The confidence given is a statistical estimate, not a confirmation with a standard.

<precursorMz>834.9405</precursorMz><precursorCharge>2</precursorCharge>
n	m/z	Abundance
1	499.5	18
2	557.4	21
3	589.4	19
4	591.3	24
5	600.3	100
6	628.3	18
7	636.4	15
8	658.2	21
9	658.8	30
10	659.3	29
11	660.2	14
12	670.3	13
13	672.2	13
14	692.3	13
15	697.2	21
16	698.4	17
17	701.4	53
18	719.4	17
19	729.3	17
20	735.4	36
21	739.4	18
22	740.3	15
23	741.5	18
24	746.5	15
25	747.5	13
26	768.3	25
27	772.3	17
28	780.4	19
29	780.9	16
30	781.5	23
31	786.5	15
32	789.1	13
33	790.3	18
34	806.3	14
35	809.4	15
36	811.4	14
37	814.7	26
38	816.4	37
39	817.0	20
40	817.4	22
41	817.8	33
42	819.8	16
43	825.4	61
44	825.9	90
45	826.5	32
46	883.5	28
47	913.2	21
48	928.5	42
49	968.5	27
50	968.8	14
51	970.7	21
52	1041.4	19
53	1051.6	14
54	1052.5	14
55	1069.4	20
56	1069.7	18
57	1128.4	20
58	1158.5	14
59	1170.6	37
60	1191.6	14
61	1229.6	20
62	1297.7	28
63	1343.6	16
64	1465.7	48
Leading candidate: AIENAELNLTPEAVGK 90%
Mods: none | Chemical formula: C72H121N19O26 | Monoisotopic mass: 1667.8730 Da | Error: -3.9 ppm | Matched intensity: 30% | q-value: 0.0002 | From protein: Ribosome recycling factor domain-containing protein (AB1Y20_022380, A0AB34JGZ8) | Protein's organism: Prymnesium parvum | Precursor neutral mass: 1667.866 Da
Assignments: 600.3 y_6 | 628.3 b_6 | 701.4 y_7 | 825.9 prec-H2O 2+ | 928.5 y_9 | 968.5 b_9 | 1041.4 y_10 or a_10 | 1051.6 b_10-H2O | 1069.4 b_10 | 1170.6 y_11 | 1465.7 b_14

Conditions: The biological source of the sample is Prymnesium parvum. Recorded for this sample: strain: 12B1; material: lyophilized cell pellet; extract: tryptic peptides (urea/SDS lysate). Digestion: trypsin. Instrument: Orbitrap Fusion (fragmentation by CID). Fragment m/z values are accurate only to about 0.5.